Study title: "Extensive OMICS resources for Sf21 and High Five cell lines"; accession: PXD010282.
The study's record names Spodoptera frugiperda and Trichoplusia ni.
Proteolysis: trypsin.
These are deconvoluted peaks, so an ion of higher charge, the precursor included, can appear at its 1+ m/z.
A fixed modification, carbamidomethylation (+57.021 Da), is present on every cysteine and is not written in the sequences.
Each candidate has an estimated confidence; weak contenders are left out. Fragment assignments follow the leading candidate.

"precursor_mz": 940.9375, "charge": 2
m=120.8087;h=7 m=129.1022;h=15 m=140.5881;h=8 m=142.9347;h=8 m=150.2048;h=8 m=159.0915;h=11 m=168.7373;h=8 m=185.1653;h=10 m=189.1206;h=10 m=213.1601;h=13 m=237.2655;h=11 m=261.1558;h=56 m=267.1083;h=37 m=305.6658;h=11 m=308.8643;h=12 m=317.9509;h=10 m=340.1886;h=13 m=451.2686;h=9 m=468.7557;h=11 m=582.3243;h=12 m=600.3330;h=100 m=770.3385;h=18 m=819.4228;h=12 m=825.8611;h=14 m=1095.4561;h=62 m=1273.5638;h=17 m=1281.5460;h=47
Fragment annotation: 129.1022: y(1)-H2O, 159.0915: imm(W), 185.1653: a(2), 213.1601: b(2), 261.1558: y(2), 267.1083: int EH, 340.1886: int PLE, 582.3243: y(5)-H2O, 600.3330: y(5), 770.3385: y(12)++, 825.8611: y(13)-H2O++, 1095.4561: b(9), 1273.5638: y(10), 1281.5460: b(10)
Proposed sequence: IVEHEDEENWPLENK - strong, 90%
Chemical formula: C82H121N21O30; Calculated mass: 1879.8588 Da; Mass error: +0.9 ppm; Matched intensity: 77%; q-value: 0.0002; Measured neutral mass: 1879.860 Da